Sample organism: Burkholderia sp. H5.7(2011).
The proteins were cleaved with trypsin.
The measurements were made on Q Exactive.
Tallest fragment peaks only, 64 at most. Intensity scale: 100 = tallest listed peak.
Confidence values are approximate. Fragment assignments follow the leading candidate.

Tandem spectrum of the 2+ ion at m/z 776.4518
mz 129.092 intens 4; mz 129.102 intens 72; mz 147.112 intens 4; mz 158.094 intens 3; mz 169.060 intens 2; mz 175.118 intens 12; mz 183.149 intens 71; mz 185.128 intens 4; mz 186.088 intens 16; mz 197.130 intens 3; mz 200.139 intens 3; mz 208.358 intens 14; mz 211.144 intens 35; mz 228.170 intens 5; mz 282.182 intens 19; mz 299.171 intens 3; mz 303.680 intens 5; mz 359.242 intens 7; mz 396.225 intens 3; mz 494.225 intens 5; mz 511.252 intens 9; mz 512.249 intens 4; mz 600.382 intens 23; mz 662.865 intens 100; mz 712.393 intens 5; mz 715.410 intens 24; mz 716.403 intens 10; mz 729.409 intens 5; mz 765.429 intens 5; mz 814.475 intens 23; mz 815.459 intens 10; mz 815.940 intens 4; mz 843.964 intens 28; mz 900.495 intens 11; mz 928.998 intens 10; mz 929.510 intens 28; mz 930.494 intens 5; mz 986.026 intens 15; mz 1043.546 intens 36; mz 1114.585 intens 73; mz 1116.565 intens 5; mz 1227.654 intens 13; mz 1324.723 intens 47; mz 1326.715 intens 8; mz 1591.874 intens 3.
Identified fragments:
175.118	y1
359.242	y3
600.382	y6
715.410	y7
814.475	y8
929.510	y9
1043.546	y10
1114.585	y11
1227.654	y12
1324.723	y13
662.865	y13^2
712.393	y14^2
228.170	b2
158.094	y1-NH3
211.144	b2-NH3
185.128	internal IA
186.088	internal AN
197.130	internal VP
282.182	internal PIA
299.171	internal IAN
396.225	internal PIAN
511.252	internal PIAND
Ranking:
#1 KVPIANDVDAAVIAR [0.99]
Modified residues: none; Elemental formula: C68H118N20O21; Precursor mass error: +7.1 ppm; Share of listed intensity explained: 62%; Backbone bonds with an ion: 11 of 14; Neutral mass: 1550.889 Da; Stretches of unproven order: A10-V12, I13-A14